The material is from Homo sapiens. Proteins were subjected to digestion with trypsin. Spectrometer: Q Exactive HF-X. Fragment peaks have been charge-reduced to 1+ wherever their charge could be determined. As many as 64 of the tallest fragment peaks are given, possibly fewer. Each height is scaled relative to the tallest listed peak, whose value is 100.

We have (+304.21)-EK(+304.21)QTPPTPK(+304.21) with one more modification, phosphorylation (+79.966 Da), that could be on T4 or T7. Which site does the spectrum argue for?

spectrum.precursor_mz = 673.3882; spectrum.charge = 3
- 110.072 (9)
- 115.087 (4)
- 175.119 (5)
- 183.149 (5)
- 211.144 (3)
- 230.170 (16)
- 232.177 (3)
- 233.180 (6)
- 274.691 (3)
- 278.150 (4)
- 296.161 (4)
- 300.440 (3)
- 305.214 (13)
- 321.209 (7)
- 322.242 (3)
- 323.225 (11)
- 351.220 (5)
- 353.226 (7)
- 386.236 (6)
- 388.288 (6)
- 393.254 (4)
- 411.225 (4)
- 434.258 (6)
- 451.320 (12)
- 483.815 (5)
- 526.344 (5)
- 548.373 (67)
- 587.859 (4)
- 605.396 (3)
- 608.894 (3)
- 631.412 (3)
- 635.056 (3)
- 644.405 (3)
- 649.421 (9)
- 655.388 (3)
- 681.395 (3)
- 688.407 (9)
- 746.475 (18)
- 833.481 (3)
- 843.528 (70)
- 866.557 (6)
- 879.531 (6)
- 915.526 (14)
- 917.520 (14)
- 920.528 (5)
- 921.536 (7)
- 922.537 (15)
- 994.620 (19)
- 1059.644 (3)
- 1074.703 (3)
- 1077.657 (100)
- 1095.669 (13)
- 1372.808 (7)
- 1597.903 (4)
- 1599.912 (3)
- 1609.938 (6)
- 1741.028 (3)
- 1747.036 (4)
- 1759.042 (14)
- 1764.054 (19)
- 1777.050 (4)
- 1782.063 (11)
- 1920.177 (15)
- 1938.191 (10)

Site assignment: T4 ((+304.21)-EK(+304.21)QT(+79.97)PPTPK(+304.21)). y3 at 649.421, y4 at 746.475 and y5 at 843.528 can be matched with the modification on T4, but not with it on T7.

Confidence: 99%
Interpreted peaks:
| m/z | ion |
|---|---|
| 274.69 | y2 2+ |
| 278.15 | int(PPT-H2O) |
| 296.16 | int(PPT) |
| 305.21 | tag ion |
| 434.26 | b1 |
| 451.32 | y1 |
| 548.37 | y2 |
| 587.86 | b5-H3PO4 2+ |
| 631.41 | y3-H2O |
| 649.42 | y3 |
| 746.48 | y4 |
| 843.53 | y5 |
| 866.56 | b2 |
| 994.62 | b3 |
| 1077.66 | b4-H3PO4 |
| 1372.81 | b7-H3PO4 |